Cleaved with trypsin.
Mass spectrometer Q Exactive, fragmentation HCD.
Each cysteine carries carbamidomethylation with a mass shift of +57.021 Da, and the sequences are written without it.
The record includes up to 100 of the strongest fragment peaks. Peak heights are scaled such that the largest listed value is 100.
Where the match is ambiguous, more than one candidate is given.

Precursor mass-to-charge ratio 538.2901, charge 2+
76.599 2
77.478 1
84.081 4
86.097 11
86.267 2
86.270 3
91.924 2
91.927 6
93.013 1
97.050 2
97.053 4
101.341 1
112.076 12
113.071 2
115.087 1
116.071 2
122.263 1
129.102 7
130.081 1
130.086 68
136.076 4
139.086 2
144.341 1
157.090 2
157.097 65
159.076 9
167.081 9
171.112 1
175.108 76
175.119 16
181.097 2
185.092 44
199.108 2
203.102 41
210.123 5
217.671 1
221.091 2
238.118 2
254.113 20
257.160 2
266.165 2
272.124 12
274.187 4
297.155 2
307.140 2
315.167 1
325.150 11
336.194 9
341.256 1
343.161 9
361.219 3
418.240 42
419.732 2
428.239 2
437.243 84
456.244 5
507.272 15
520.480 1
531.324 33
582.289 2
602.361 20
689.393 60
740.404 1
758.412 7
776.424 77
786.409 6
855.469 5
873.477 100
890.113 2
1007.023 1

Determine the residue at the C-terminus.
Arginine, written R.

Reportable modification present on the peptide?
Negative.

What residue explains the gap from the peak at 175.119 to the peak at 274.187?
The gap is 99.068, which matches valine (V), residue mass 99.068.

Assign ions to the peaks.
m/z 175.119: y1+ +R
m/z 274.187: y2+ +V
m/z 361.219: y3+ +S
m/z 418.240: y4+ +G
m/z 531.324: y5+ +L
m/z 266.165: y5++
m/z 602.361: y6+ +A
m/z 689.393: y7+ +S
m/z 776.424: y8+ +S
m/z 873.477: y9+ +P
m/z 437.243: y9++
m/z 203.102: b2+ +TT
m/z 257.160: y2-NH3+
m/z 336.194: y7-H2O++
m/z 758.412: y8-H2O+
m/z 855.469: y9-H2O+
m/z 428.239: y9-H2O++
m/z 185.092: b2-H2O+
m/z 175.108: a2+
m/z 159.076: internal SA
m/z 171.112: internal LG
m/z 181.097: internal TP-H2O
m/z 199.108: internal TP
m/z 254.113: internal PSS-H2O
m/z 272.124: internal PSS
m/z 343.161: internal PSSA
m/z 456.244: internal PSSAL
m/z 86.097: L/I immonium

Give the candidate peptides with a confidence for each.
TTPSSALGSVR, near certain, 99%

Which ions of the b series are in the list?
b2.